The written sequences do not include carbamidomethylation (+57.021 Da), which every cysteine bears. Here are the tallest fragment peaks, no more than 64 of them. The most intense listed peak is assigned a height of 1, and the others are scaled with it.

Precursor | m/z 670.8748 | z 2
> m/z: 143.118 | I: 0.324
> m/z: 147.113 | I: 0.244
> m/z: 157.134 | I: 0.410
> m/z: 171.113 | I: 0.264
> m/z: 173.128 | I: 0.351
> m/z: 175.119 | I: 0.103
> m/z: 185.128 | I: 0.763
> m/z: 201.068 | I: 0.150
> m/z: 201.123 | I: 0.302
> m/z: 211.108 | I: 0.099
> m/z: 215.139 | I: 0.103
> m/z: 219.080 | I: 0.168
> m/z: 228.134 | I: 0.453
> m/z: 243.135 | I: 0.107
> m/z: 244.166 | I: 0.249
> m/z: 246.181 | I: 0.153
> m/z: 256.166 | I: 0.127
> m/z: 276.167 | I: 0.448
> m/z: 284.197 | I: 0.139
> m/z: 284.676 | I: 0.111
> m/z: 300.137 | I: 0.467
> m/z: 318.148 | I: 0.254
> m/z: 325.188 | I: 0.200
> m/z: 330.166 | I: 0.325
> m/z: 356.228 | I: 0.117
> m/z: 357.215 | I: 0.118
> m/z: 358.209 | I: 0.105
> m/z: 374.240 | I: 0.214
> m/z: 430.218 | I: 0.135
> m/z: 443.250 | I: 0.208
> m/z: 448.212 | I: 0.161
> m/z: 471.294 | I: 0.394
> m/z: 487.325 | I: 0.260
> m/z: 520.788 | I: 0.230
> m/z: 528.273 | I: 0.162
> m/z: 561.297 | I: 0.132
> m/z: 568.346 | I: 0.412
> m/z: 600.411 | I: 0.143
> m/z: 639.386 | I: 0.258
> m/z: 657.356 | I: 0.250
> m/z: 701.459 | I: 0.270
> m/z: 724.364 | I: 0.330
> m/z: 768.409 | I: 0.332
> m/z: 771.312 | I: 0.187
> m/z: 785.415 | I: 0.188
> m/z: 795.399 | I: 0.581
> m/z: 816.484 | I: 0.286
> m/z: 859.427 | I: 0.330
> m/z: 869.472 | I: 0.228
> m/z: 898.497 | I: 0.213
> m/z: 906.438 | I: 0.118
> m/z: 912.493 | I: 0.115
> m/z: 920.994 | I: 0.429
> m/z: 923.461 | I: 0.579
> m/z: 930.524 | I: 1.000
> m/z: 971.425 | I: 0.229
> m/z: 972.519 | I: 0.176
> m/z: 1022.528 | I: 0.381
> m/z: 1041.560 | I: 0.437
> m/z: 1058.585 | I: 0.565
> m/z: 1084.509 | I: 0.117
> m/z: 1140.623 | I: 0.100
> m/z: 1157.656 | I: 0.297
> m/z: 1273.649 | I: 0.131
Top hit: SLELIQGEPLNK
Match confidence: 99%
Mods: none
Elemental formula: C59H101N15O20
Calculated monoisotopic mass: 1339.7347 Da
Mass error: +0.2 ppm
Explained intensity: 18%
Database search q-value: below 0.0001
Source protein: Ankyrin repeat and KH domain containing 1 (ANKHD1, A0AAA9SYM9)
Protein's organism: Bos taurus
Order not fixed by the main ion series: S1-L2, G7-E8, L10-N11
Peak assignments: 471.294 y4, 173.128 a2, 330.166 b3, 201.123 b2, 657.356 y6, 147.113 y1, 374.240 y3, 898.497 y8, 443.250 b4, 785.415 y7, 357.215 y3-NH3, 356.228 y3-H2O, 1140.623 y10
Likely also present: ALVQNDTLLQVK, charge 2, m/z 671.39; its peaks: 185.128 b2, 246.181 y2, 284.197 b3, 487.325 y4, 600.411 y5, 701.459 y6, 816.484 y7, 930.524 y8, 1058.585 y9, 1157.656 y10

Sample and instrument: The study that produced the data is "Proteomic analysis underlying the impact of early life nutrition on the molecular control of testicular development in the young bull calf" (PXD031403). The sample derives from Bos taurus. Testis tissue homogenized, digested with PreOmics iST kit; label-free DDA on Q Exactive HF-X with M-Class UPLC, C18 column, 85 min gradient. Conditions of this sample: material: testes parenchyma. Peptides were produced with trypsin as the protease. Fragmented by HCD.